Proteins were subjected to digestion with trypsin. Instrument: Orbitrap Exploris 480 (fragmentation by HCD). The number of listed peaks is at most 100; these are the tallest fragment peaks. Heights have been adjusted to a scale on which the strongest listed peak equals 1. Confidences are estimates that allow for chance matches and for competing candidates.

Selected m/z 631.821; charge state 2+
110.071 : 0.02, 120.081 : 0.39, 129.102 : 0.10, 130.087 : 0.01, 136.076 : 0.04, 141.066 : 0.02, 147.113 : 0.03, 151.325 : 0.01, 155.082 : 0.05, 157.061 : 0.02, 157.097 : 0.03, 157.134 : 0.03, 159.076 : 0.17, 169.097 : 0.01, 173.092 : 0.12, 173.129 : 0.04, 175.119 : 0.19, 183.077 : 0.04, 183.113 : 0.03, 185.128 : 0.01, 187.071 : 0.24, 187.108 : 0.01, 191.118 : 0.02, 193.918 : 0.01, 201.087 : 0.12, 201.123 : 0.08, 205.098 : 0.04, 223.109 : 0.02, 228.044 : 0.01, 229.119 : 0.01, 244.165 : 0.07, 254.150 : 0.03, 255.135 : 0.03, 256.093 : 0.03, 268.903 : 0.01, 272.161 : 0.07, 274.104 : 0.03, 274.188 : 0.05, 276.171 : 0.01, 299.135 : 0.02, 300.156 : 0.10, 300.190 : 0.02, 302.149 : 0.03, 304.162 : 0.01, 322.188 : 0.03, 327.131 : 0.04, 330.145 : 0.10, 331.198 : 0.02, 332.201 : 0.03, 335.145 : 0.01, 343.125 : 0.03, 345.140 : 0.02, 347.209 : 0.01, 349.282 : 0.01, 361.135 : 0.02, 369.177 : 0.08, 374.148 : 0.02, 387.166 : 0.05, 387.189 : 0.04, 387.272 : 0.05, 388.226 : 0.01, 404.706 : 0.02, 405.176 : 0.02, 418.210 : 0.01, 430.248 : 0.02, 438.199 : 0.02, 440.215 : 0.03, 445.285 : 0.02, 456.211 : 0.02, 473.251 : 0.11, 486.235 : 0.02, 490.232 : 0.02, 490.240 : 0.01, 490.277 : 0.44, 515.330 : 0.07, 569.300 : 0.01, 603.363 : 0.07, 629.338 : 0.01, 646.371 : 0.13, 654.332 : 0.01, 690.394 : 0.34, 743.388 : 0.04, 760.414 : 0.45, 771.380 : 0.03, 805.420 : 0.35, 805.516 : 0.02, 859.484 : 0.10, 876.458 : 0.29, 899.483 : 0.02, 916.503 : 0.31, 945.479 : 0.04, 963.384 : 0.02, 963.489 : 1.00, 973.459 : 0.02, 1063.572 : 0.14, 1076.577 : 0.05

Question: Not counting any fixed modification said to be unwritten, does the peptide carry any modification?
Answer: Modified: yes (deamidation on N6).

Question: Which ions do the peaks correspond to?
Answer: y9 963.489, y4 490.277, imm(F) 120.081, y7 805.420, y6 690.394, y8 876.458, b2 187.071, y1 175.119, a2 159.076, y4-NH3 473.251, b3 300.156, b4-H2O 369.177, internal IS 201.123, a3 272.161, y5 603.363, y10 1076.577, y9-H2O 945.479, b4 387.189, internal IS-CO 173.129, internal SAN(+0.98) 274.104, internal SAN(+0.98)-H2O 256.093, internal IS-H2O 183.113, y2 322.188, b5-H2O 440.215, internal AI-CO 157.134, internal SAN(+0.98)S 361.135, internal AI 185.128, internal PA 169.097

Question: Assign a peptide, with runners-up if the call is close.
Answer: DAISAN(+0.98)SIPAFR
Confidence in the match: 0.99
Runners-up: none

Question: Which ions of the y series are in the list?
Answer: y1, y2, y4, y5, y6, y7, y8, y9 and y10.

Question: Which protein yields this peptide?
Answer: Uncharacterized protein (LOC100306653, C6T0B5, Glycine max), residues 41 to 52 (other genes whose proteins hold it: 1).

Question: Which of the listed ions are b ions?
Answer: b2, b3 and b4.